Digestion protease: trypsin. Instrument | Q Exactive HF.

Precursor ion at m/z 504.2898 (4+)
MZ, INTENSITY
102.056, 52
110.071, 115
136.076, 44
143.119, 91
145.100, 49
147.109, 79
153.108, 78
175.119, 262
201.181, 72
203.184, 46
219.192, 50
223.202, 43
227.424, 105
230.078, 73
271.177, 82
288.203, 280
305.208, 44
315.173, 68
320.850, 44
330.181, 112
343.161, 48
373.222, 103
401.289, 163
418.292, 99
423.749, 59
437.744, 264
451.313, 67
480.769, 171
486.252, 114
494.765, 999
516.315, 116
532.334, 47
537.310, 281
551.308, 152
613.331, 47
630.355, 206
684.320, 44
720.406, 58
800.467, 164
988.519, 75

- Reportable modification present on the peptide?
  Yes, record an iTRAQ 8-plex tag on the N-terminus.

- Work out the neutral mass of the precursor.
  Taking the proton mass 1.00728 off the m/z and then multiplying by 4 gives 2013.130 Da.

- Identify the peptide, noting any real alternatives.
  * [iTRAQ8plex]-FRHENIIGINDIIR (99%)

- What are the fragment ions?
  102.056,E immonium
110.071,H immonium
175.119,y1
230.078,int. ND
271.177,y2-NH3
288.203,y2
330.181,b5³⁺
343.161,int. IND
373.222,b3²⁺
401.289,y3
437.744,b4²⁺
486.252,b5-NH3²⁺
494.765,b5²⁺
516.315,y4
551.308,b6²⁺
613.331,y5-NH3
630.355,y5
800.467,y7
988.519,b5